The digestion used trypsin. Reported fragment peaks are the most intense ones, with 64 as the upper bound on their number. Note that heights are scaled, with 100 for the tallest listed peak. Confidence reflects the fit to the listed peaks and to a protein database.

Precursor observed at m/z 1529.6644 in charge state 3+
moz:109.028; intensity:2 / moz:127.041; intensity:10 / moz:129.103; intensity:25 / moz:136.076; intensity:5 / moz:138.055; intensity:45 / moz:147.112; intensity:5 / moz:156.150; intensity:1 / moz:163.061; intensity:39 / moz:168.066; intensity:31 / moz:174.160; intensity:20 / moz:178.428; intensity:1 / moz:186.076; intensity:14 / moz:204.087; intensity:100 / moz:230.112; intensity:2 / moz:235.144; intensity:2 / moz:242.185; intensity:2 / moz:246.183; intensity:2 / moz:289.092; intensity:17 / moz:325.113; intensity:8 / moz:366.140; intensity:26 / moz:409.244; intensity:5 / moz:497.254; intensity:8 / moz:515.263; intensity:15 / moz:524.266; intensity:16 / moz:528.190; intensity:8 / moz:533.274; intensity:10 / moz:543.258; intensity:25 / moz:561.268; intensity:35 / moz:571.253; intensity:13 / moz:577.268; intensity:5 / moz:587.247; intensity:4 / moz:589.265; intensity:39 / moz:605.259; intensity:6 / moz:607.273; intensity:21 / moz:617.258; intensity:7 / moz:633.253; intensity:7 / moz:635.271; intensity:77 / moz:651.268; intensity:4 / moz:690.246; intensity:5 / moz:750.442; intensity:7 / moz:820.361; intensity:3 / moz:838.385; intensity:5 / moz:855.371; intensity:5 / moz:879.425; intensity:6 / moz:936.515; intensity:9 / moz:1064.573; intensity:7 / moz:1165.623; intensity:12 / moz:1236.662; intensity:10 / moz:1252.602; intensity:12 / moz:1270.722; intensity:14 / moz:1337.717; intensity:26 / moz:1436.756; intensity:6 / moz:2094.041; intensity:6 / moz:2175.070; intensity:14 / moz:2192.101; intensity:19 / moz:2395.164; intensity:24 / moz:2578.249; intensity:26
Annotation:
  147.112 y1 +K
  246.183 y2 +V
  409.244 y3 +Y
  524.266 y4 +D
  750.442 y6 +LI
  936.515 y7 +W
  1064.573 y8 +Q
  1165.623 y9 +T
  1236.662 y10 +A
  1337.717 y11 +T
  1436.756 y12 +V
  129.103 y1-H2O
  235.144 a2
  138.055 HexNAc fragment oxonium
  168.066 HexNAc-2H2O oxonium
  186.076 HexNAc-H2O oxonium
  204.087 HexNAc oxonium
  366.140 HexHexNAc oxonium
  528.190 Hex2HexNAc oxonium
  2192.101 Y0
  2395.164 Y1
  230.112 internal TQ
  136.076 imm. Y
Likeliest peptide: YVYN(+2393.87)DTVTATQWLIDYVK via the M+1 peak
Confidence: 90%
Elemental formula: C195H301N29O96
Calculated monoisotopic mass: 4584.9563 Da
Intensity explained: 46%
Neutral mass: 4585.971 Da (M+1 peak)
Residues whose order the peaks leave open: Y1-T6